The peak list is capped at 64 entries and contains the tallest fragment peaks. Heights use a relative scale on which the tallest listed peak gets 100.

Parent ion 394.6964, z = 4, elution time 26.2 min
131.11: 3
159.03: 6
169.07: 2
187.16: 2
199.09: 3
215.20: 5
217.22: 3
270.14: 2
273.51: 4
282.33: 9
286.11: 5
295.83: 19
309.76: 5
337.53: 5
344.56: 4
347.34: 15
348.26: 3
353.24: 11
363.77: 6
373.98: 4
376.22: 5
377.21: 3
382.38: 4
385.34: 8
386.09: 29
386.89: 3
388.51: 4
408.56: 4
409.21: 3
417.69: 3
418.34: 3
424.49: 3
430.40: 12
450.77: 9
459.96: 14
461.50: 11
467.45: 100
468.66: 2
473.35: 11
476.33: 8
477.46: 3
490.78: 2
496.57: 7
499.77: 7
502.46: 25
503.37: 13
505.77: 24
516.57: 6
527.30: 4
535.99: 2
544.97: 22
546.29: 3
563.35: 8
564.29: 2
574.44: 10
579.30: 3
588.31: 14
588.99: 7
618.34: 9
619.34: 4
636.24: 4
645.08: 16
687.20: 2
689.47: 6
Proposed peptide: ASELSGLEDKHFDK
Confidence: very strong
Could also be: n/a
Matched intensity: 43%
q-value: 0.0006
Neutral mass: 1574.756 Da
Peaks accounted for: 131.11 [a(2)], 159.03 [b(2)], 409.21 [y(3)], 430.40 [y(11) 3+], 450.77 [y(7)-H2O 2+], 459.96 [y(7) 2+], 467.45 [y(12)-H2O 3+], 473.35 [y(12) 3+], 502.46 [y(13) 3+], 544.97 [y(9) 2+], 546.29 [y(4)], 588.31 [y(10) 2+], 645.08 [y(11) 2+]

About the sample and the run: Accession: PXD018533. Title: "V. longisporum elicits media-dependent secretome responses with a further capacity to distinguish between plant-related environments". Biological source: Verticillium longisporum. Recorded for this sample: strain: Vl43; material: culture supernatant (exoproteome); medium: simulated xylem medium; time: 4 days in test medium after 4 days pre-culture. Protein cleavage by trypsin. Fragment spectra were generated by CID and measured on LTQ Orbitrap Velos. Expect fragment mass errors of up to 0.5 m/z.